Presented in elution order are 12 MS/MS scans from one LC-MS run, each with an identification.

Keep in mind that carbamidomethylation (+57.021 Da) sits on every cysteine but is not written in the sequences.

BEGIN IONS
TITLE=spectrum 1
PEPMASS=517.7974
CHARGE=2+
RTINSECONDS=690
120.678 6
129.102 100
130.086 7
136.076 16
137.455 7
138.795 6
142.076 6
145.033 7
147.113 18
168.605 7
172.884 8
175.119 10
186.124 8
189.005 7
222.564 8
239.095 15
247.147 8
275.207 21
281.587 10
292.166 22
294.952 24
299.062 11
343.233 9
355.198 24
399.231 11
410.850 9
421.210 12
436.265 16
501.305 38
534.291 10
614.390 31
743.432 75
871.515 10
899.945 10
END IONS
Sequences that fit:
#1 YKELPEKK [0.99]
Modifications: none
Elemental formula: C48H79N11O14
Share of listed intensity explained: 68%
Fragment matches: y1-H2O at 129.102; y1-NH3 at 130.086; imm Y at 136.076; y1 at 147.113; y2 at 275.207; b2 at 292.166; int PEK at 355.198; b3 at 421.210; y7 2+ at 436.265; y4 at 501.305; b4 at 534.291; y5 at 614.390; y6 at 743.432; y7 at 871.515

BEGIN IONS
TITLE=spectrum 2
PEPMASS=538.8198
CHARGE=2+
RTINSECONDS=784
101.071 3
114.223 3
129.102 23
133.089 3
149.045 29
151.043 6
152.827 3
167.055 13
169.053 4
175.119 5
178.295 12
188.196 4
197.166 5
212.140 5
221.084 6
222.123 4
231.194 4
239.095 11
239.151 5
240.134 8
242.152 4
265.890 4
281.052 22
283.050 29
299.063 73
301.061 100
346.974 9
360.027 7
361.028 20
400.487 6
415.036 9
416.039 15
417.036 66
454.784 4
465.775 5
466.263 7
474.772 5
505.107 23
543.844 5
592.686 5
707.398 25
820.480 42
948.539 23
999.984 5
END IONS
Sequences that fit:
#1 KQLGLPHQR [0.98]
Modifications: none
Elemental formula: C47H81N17O12
Share of listed intensity explained: 19%
Fragment matches: imm Q at 101.071; y1 at 175.119; b2-H2O at 239.151; b2-NH3 at 240.134; y8-NH3 2+ at 466.263; y8 2+ at 474.772; y6 at 707.398; y7 at 820.480; y8 at 948.539

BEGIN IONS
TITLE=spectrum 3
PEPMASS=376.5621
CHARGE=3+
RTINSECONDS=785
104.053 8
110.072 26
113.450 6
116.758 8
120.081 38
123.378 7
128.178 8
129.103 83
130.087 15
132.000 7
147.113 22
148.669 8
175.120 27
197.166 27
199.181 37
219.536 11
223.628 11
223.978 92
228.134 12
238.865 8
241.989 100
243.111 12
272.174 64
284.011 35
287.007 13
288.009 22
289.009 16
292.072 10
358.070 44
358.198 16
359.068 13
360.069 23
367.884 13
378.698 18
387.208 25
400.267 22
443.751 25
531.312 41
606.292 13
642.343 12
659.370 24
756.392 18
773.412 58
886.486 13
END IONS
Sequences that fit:
#1 KIINQMKPR [0.99]
Modifications: none
Elemental formula: C49H90N16O12S
Share of listed intensity explained: 32%
Fragment matches: imm M at 104.053; y1 at 175.120; y2 at 272.174; y6-NH3 2+ at 378.698; y6 2+ at 387.208; y3 at 400.267; y7 2+ at 443.751; y4 at 531.312; y5-NH3 at 642.343; y5 at 659.370; y6-NH3 at 756.392; y6 at 773.412; y7 at 886.486

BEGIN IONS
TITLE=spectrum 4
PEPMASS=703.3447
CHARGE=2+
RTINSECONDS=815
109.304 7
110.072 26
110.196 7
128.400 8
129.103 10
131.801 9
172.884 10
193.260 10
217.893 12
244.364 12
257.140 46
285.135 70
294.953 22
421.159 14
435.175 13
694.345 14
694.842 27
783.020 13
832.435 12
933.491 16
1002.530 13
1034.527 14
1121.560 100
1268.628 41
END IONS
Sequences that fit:
#1 HFSTTTNNIQSR [0.90]
Modifications: none
Elemental formula: C58H92N20O21
Share of listed intensity explained: 61%
Fragment matches: imm H at 110.072; a2 at 257.140; b2 at 285.135; p-H2O 2+ at 694.345; y7 at 832.435; y9 at 1034.527; y10 at 1121.560; y11 at 1268.628

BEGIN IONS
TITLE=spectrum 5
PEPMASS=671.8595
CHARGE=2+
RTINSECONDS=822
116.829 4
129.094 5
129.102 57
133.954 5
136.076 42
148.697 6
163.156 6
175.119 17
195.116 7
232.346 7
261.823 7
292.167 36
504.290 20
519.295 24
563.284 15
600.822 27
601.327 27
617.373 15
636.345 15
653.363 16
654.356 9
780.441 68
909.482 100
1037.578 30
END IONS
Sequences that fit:
#1 AAYKEYISNKR [0.99]
Modifications: none
Elemental formula: C60H95N17O18
Share of listed intensity explained: 77%
Fragment matches: imm Y at 136.076; y1 at 175.119; int YK at 292.167; y4 at 504.290; y8 2+ at 519.295; b5 at 563.284; y9 2+ at 600.822; y9 2+ isotope at 601.327; y5 at 617.373; y10 2+ at 636.345; y6 at 780.441; y7 at 909.482; y8 at 1037.578

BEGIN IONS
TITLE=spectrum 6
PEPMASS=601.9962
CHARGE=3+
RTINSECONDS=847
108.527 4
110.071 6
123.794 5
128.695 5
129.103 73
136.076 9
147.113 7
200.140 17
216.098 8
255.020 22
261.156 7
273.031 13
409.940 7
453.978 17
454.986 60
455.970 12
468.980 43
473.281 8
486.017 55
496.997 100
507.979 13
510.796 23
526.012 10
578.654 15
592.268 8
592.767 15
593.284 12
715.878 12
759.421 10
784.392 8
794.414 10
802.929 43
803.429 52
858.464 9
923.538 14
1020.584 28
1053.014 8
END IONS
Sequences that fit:
#1 AKSSTATHPPGPAVQLNK [0.90]
Modifications: none
Elemental formula: C78H130N24O25
Share of listed intensity explained: 42%
Fragment matches: imm H at 110.071; y1-H2O at 129.103; y1 at 147.113; b2 at 200.140; y2 at 261.156; y10 2+ at 510.796; b15 2+ at 715.878; y15 2+ at 759.421; b8 at 784.392; y16-NH3 2+ at 794.414; y16 2+ at 802.929; y16 2+ isotope at 803.429; y17-NH3 2+ at 858.464; y9 at 923.538; y10 at 1020.584

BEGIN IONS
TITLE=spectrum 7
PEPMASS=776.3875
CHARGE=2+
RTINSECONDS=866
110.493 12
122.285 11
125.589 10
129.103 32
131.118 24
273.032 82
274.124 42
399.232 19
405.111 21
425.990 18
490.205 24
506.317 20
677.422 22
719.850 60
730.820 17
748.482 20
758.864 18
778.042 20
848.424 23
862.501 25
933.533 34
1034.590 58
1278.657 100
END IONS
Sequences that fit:
#1 ICDETANATSTLKK [0.90]
Modifications: only the fixed ones
Elemental formula: C63H110N18O25S
Share of listed intensity explained: 55%
Fragment matches: y1-H2O at 129.103; b2 at 274.124; int CDE at 405.111; y6 at 677.422; y13 2+ at 719.850; y8 at 862.501; y9 at 933.533; y10 at 1034.590; y12 at 1278.657

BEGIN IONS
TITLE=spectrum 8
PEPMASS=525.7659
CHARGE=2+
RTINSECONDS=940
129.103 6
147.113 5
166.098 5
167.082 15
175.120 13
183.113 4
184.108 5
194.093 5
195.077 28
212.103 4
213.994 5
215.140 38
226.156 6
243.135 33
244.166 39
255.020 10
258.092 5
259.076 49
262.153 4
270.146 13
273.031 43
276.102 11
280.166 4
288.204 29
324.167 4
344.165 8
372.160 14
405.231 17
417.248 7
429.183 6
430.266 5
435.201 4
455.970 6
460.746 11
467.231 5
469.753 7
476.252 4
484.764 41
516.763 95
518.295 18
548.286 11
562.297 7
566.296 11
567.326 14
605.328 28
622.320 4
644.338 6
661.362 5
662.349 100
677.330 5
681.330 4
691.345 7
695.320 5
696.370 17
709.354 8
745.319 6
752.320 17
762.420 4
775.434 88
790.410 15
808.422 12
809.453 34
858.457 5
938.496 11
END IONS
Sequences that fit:
#1 QM[+15.9949]LGSTELR [0.99]
Modifications: oxidation on M2
Elemental formula: C42H75N13O16S
Share of listed intensity explained: 45%
Fragment matches: y1 at 175.120; b2-CH4SO at 212.103; b2-H2O at 258.092; b2-NH3 at 259.076; b2 at 276.102; y2 at 288.204; b3-NH3 at 372.160; y3 at 417.248; b4-NH3 at 429.183; p-H2O 2+ at 516.763; y4 at 518.295; y5 at 605.328; y6-H2O at 644.338; y6 at 662.349; b7-H2O at 745.319; y7 at 775.434
Likely interfering peptide: LEIEHSVPK, charge 2, m/z 526.29; its peaks: y1 at 147.113; b2 at 243.135; y2 at 244.166; y4 at 430.266; y5 at 567.326; b5 at 622.320; y6 at 696.370; b6 at 709.354; b7 at 808.422; y7 at 809.453; y8 at 938.496

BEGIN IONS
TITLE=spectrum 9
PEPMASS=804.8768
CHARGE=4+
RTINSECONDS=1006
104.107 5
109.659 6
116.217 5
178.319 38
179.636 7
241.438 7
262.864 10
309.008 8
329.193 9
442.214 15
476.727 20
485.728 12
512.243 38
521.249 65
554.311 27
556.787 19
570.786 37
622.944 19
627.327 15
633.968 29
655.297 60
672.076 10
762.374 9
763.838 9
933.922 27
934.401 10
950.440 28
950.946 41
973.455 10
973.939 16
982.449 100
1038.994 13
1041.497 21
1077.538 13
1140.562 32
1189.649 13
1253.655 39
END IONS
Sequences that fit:
#1 AHREM[+15.9949]LESAVLPPEDM[+15.9949]SQSGPSGSHPQGPR [0.90]
Modifications: oxidation on M5 and oxidation on M16
Elemental formula: C132H210N42O48S2
Share of listed intensity explained: 78%
Fragment matches: y3 at 329.193; b7 2+ at 442.214; b8-H2O 2+ at 476.727; b8 2+ at 485.728; b9-H2O 2+ at 512.243; b9 2+ at 521.249; y5 at 554.311; b10 2+ at 570.786; y18 3+ at 622.944; b11 2+ at 627.327; y19 3+ at 655.297; y18 2+ at 933.922; y19-CH4SO 2+ at 950.440; y19-CH4SO 2+ isotope at 950.946; y19-H2O 2+ at 973.455; y19-NH3 2+ at 973.939; y19 2+ at 982.449; y20 2+ at 1038.994; b9 at 1041.497; b10 at 1140.562; b11-CH4SO at 1189.649; b11 at 1253.655

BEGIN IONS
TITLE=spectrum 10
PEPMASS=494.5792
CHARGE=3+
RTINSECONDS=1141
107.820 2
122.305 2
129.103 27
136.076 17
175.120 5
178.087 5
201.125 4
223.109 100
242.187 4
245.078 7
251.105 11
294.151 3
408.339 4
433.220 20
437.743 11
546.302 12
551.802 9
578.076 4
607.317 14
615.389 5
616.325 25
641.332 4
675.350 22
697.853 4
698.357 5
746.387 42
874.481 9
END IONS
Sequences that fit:
#1 SYEDLKAELGNSR [0.99]
Modifications: none
Elemental formula: C62H100N18O24
Share of listed intensity explained: 84%
Fragment matches: imm Y at 136.076; y1 at 175.120; a2 at 223.109; int LK at 242.187; int ED at 245.078; b2 at 251.105; y4 at 433.220; y8 2+ at 437.743; y5 at 546.302; y10 2+ at 551.802; y11-H2O 2+ at 607.317; y11 2+ at 616.325; y6 at 675.350; y12 2+ at 697.853; y12 2+ isotope at 698.357; y7 at 746.387; y8 at 874.481

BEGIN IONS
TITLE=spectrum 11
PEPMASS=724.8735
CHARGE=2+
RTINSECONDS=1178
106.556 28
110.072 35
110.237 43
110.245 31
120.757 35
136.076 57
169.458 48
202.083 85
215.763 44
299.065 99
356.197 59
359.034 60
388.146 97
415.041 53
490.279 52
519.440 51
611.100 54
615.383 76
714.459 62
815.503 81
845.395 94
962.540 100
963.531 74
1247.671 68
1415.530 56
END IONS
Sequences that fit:
#1 NSGEVM[+15.9949]TVGINAIK [0.90]
Modifications: oxidation on M6
Elemental formula: C60H105N17O22S
Share of listed intensity explained: 41%
Fragment matches: b2 at 202.083; int GINA at 356.197; b4 at 388.146; y6 at 615.383; y7 at 714.459; y8 at 815.503; y9 at 962.540; y12 at 1247.671

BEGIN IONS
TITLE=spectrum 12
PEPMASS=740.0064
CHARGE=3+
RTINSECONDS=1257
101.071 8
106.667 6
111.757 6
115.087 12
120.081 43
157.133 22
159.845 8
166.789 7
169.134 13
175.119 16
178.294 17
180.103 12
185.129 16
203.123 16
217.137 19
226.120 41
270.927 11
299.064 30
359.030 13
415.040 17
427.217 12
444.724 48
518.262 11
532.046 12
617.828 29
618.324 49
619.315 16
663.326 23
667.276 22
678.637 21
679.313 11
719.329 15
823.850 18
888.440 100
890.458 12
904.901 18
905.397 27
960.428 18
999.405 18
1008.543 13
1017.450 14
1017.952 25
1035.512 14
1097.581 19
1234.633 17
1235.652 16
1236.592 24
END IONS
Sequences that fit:
#1 IAPQYYDMSNFPQCEAKR [0.90]
Modifications: only the fixed ones
Elemental formula: C97H144N26O30S2
Share of listed intensity explained: 49%
Fragment matches: imm Q at 101.071; imm F at 120.081; a2 at 157.133; y1 at 175.119; b2 at 185.129; y7 2+ at 444.724; y8 2+ at 518.262; y5 at 663.326; int PQYYD at 667.276; y16 3+ at 678.637; y7 at 888.440; y14 2+ at 904.901; y14 2+ isotope at 905.397; y15-NH3 2+ at 960.428; y16 2+ at 1017.450; y16 2+ isotope at 1017.952; y8 at 1035.512; y10 at 1236.592

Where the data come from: Organism(s): Homo sapiens. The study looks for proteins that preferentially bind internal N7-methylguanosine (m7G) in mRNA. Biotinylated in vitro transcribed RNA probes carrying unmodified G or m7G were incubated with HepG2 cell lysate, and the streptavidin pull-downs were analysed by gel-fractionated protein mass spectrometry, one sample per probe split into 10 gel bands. Conditions of this sample: strain: HepG2; material: cell lysate; extract: biotinylated RNA probe streptavidin pull-down; fraction: gel band 03. Digestion enzyme: trypsin. MS instrument: Orbitrap Fusion Lumos.